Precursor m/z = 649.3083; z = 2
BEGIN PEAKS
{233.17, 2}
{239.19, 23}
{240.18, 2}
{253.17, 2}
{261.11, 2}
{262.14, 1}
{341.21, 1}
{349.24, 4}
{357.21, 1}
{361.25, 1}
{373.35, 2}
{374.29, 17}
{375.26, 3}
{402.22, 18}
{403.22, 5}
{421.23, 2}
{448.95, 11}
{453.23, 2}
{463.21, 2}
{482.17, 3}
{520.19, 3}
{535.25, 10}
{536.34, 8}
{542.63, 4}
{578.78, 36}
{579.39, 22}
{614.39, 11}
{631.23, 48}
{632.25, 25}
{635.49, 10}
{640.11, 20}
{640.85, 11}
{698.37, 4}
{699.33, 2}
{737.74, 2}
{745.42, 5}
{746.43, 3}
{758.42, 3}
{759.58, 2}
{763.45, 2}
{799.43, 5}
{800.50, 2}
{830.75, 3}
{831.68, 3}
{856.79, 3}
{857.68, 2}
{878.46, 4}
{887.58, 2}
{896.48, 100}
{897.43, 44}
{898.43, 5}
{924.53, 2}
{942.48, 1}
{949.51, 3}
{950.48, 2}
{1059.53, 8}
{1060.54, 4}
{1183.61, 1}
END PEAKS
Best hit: (fo)-LPYPTYWSDK, 0.80
Assignments: 349.24 y3; 535.25 y4; 698.37 y5; 799.43 y6; 896.48 y7; 448.95 y7 2+; 1059.53 y8; 578.78 y9 2+; 239.19 b2; 402.22 b3; 763.45 b6; 949.51 b7; 878.46 y7-H2O; 745.42 b6-H2O; 374.29 a3; 640.11 p-H2O 2+; 403.22 b3 iso1; 699.33 y5 iso1; 800.50 y6 iso1; 897.43 y7 iso1; 950.48 b7 iso1; 1060.54 y8 iso1

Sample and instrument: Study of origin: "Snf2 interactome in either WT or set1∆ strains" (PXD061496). Species of origin: Saccharomyces cerevisiae. The study asks whether the histone H3K4 methyltransferase complex SET1C/COMPASS interacts with and methylates the SWI/SNF remodeler subunit Snf2 in vivo. GFP-tagged Snf2 was affinity-purified with GFP nanobodies from wild-type and set1 deletion yeast strains (three biological replicates each, plus untagged controls), and co-purifying proteins and modifications were identified by LC-MS/MS. The sample: material: Snf2-GFP affinity purification; extract: GFP nanobody pull-down, in-gel trypsin digest. enzyme=trypsin. Note that the instrument was Orbitrap Fusion. Fragment m/z values are accurate only to about 0.5.